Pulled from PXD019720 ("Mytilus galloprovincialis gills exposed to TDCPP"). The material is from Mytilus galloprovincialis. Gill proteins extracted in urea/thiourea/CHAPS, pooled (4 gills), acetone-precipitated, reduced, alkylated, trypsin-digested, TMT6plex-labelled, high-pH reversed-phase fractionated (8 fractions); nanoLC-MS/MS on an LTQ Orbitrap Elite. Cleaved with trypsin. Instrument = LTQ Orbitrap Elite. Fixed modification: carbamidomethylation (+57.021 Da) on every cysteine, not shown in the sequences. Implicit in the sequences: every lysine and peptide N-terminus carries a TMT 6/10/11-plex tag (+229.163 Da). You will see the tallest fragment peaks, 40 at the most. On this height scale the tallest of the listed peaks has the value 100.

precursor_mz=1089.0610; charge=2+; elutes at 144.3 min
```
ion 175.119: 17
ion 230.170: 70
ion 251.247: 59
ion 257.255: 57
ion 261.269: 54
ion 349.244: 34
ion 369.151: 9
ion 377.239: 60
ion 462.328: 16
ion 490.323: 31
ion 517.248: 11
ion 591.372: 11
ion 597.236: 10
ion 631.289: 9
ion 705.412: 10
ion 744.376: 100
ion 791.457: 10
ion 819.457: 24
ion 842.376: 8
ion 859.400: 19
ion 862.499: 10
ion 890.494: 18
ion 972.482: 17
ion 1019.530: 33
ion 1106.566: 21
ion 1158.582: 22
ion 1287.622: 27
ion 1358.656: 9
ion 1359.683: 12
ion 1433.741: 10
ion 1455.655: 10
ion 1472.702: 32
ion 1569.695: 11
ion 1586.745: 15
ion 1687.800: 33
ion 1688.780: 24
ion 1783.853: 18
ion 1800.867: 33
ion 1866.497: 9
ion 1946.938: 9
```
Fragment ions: y1 at 175.119 | y4 at 517.248 | y5 at 631.289 | y6 at 744.376 | y7 at 859.400 | y8 at 972.482 | y10 at 1158.582 | y11 at 1287.622 | y12 at 1358.656 | y13 at 1472.702 | y14 at 1586.745 | y15 at 1687.800 | y16 at 1800.867 | b1 at 377.239 | b2 at 490.323 | b3 at 591.372 | b4 at 705.412 | b5 at 819.457 | b6 at 890.494 | b7 at 1019.530 | b8 at 1106.566 | b11 at 1433.741 | y7-NH3 at 842.376 | y16-NH3 at 1783.853 | a1 at 349.244 | a2 at 462.328 | a5 at 791.457 | a6 at 862.499 | whole tag at 230.170
Call: FITNNAESVIDINNNNR (99%)
Elemental formula: C89[13C]4H150N27[15N]O32
Cleavages seen: 14 of 16
Neutral mass: 2176.107 Da